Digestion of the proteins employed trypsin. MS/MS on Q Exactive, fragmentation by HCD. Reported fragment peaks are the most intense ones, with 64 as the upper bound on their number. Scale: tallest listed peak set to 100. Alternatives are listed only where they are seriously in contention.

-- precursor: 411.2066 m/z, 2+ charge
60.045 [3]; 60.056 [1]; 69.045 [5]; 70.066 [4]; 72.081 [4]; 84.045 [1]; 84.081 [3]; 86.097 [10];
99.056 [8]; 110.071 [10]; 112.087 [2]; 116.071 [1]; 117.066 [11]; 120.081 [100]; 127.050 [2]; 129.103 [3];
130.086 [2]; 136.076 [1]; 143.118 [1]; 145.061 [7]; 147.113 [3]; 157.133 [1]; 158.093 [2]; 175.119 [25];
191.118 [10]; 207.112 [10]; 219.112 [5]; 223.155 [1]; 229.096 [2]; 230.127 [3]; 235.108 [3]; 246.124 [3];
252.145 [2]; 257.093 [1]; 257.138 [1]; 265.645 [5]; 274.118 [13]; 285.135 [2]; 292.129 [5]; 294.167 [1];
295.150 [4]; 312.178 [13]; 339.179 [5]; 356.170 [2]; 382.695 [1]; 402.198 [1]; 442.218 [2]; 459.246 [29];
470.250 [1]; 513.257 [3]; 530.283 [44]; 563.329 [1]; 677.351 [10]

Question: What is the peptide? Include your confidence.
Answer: GSFAFHR
Chance of being right: 0.99

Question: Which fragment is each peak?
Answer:
mz,ion
120.081,imm. F
530.283,y4+
459.246,y3+
175.119,y1+
312.178,y2+
274.118,b3-H2O+
117.066,a2+
207.112,internal-SF-CO
110.071,imm. H
677.351,y5+
191.118,internal-FA-CO
145.061,b2+
339.179,y5++
219.112,internal-FA
265.645,y4++
292.129,b3+
295.150,y2-NH3+
60.045,imm. S
235.108,internal-SF
513.257,y4-NH3+
112.087,imm. R-NH3
442.218,y3-NH3+
356.170,internal-AFH
158.093,y1-NH3+
285.135,internal-FH
127.050,b2-H2O+
382.695,y6++
294.167,y2-H2O+
257.138,internal-FH-CO
402.198,precursor-H2O++

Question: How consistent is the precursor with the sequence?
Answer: The computed m/z is 411.2063; the error is therefore +0.8 ppm.

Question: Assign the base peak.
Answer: The signal at m/z 120.081 corresponds to imm. F, namely the immonium ion of phenylalanine.

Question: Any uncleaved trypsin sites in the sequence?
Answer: No missed sites.